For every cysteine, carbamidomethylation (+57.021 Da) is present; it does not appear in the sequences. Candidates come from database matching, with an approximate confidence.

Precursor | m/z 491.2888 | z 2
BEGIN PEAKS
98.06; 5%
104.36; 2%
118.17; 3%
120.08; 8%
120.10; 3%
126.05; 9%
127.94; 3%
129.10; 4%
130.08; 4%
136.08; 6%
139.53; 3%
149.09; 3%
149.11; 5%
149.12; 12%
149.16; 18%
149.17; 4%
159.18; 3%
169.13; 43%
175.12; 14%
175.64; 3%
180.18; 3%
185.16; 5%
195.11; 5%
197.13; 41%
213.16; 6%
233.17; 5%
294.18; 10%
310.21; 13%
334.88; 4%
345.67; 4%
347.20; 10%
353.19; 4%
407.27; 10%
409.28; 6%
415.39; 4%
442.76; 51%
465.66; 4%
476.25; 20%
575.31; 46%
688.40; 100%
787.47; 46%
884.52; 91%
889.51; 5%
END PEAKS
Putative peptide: PPVIVETAR, high
Mods: none
Chemical formula: C44H76N12O13
Error: -2.5 ppm
Intensity explained: 79%
Bond coverage: 7 of 8
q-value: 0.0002
Protein match: Phosphatidylinositol 4-kinase type 2-alpha (PI4K2A, Q9BTU6)
Precursor neutral mass: 980.563 Da
Specificity: one end was not made by the enzyme
Explained peaks: y6 = 688.40, y8 = 884.52, y8++ = 442.76, y5 = 575.31, y7 = 787.47, int PV-CO = 169.13, int PV = 197.13, y4 = 476.25, y1 = 175.12, int PVI = 310.21, b3 = 294.18, b4 = 407.27, y3 = 347.20, int VI = 213.16, int PVIV = 409.28, int VI-CO = 185.16, b2 = 195.11

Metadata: Sample organism: Homo sapiens. Sample details: material: retinal pigment epithelium, organelle-enriched fraction; clinical group: no AMD (Minnesota Grading System stage 1). The protein sample was treated with trypsin for digestion. MS/MS acquired on Orbitrap Fusion Lumos.